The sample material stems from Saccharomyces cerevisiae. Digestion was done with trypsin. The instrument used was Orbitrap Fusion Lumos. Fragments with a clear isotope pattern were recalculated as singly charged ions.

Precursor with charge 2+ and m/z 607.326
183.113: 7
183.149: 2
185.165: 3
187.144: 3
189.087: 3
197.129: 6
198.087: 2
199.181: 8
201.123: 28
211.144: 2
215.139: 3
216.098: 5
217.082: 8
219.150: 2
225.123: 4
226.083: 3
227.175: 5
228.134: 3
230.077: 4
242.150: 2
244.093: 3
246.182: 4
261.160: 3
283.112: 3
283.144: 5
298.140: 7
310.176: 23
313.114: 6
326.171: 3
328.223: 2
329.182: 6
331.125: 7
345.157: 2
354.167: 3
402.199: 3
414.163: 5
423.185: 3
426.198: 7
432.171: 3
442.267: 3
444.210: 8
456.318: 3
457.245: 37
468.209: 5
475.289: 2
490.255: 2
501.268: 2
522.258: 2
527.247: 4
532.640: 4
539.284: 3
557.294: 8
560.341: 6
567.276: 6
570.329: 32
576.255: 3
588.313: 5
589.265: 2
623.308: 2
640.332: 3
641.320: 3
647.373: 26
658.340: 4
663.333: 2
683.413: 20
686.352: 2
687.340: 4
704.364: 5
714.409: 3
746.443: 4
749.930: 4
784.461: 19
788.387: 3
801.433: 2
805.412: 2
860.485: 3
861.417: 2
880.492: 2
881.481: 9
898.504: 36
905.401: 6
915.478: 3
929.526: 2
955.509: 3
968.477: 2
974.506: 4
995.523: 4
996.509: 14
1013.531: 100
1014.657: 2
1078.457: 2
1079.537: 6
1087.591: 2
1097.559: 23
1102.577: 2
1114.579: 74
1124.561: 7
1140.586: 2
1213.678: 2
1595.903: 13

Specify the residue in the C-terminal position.
K, that is, lysine.

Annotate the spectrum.
ion	m/z
b2-H2O	183.11
internal-TL-CO	187.14
internal-TD-CO	189.09
internal-TL-H2O	197.13
internal-NT-H2O	198.09
internal-LL-CO	199.18
b2	201.12
internal-TL	215.14
internal-NT	216.10
internal-TD	217.08
internal-LL	227.18
internal-DN	230.08
internal-LF	261.16
b3-H2O	298.14
y2	310.18
internal-TDN-H2O	313.11
internal-TLL	328.22
internal-NTL	329.18
internal-TDN	331.13
internal-TDNT	432.17
internal-NTLL	442.27
internal-DNTL	444.21
y3	457.25
internal-TLLF	475.29
y4	570.33
y5	683.41
y6	784.46
y7-H2O	880.49
y7-NH3	881.48
y7	898.50
y8-H2O	995.52
y8-NH3	996.51
y8	1013.53
y9-NH3	1097.56
y9	1114.58

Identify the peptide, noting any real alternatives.
1) VTDNTLLFYK	near certain

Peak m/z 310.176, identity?
For m/z 310.176, the assignment is y2: the last 2 residues (YK), charge 1+.

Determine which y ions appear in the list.
y2, y3, y4, y5, y6, y7, y8 and y9.

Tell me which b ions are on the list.
b2.

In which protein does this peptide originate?
Coatomer subunit epsilon (SEC28, P40509), residues 28 to 37.